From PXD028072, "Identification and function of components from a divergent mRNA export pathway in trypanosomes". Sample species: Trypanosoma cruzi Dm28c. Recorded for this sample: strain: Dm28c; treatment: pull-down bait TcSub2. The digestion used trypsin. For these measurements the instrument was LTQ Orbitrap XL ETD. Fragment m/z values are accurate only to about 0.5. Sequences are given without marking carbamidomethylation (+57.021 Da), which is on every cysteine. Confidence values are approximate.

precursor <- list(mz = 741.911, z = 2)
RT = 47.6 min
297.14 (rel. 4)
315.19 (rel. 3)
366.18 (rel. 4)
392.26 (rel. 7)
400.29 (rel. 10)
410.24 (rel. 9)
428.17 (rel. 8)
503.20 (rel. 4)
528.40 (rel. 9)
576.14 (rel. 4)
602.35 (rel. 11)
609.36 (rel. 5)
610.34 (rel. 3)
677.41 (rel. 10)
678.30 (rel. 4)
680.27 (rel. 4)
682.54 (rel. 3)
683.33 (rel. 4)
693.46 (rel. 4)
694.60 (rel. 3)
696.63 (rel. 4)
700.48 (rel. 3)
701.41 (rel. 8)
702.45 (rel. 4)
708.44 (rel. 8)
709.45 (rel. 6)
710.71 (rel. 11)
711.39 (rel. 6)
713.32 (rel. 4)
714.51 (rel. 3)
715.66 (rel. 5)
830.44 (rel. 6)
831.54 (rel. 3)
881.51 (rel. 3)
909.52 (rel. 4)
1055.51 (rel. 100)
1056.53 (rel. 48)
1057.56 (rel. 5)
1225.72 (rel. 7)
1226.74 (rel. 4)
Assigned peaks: [(1055.51, "y9"), (1056.53, "y9 M+1"), (602.35, "y5"), (400.29, "a4"), (677.41, "y12 2+"), (528.40, "y9 2+"), (410.24, "b4-H2O"), (701.41, "y6"), (428.17, "b4"), (1225.72, "y11"), (830.44, "y7"), (1226.74, "y11 M+1"), (297.14, "b3-H2O"), (702.45, "y6 M+1"), (503.20, "y4"), (683.33, "y6-H2O"), (315.19, "b3"), (881.51, "b8"), (831.54, "y7 M+1")]
Likeliest peptide: T[Formyl]KGLPQEVVEQVK 0.50; alternatively [Formyl]-TKGLPQEVVEQVK 0.40
These differ only in where the modification sits.
Source protein: pyruvate, phosphate dikinase (TCDM_00696, V5BBD4)
Neutral mass: 1481.807 Da